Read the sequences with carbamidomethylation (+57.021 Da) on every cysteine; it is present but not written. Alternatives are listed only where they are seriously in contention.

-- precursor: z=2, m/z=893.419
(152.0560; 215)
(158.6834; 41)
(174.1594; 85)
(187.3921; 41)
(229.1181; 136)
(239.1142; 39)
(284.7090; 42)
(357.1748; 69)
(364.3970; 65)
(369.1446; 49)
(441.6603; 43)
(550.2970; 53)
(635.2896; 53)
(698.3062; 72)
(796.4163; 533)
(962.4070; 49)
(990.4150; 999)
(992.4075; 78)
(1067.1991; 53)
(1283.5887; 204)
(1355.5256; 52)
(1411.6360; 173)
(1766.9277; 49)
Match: VDRPDDYEPPVQQEV, probability 90%
PTMs: none
Intensity explained: 70%
Bond coverage: 4 of 14
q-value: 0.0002
Taxon: Caenorhabditis elegans
Residues the ladder does not order: V1-D6, Y7-E8, P9-V11, Q13-V15
Interpreted peaks: 796.4163 (y(7)); 698.3062 (b(6)); 990.4150 (b(8)); 1283.5887 (b(11)); 1411.6360 (b(12)); 229.1181 (y(2)-H2O); 357.1748 (y(3)-H2O); 550.2970 (internal-PPVQQ)

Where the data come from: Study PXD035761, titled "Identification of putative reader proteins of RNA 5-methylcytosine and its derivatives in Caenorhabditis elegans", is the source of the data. This one is from Caenorhabditis elegans. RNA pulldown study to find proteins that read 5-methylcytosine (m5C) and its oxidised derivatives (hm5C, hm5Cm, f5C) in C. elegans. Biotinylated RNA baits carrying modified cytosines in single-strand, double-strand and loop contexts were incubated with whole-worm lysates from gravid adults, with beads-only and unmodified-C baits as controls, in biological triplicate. The sample: material: whole worm lysate, RNA bait pulldown; time: gravid adult; medium: NGM plates with E. coli HB101. The peptides result from digestion with trypsin. The data come from Q Exactive. Fragment m/z values are singly charged equivalents where a charge could be assigned, and as recorded otherwise.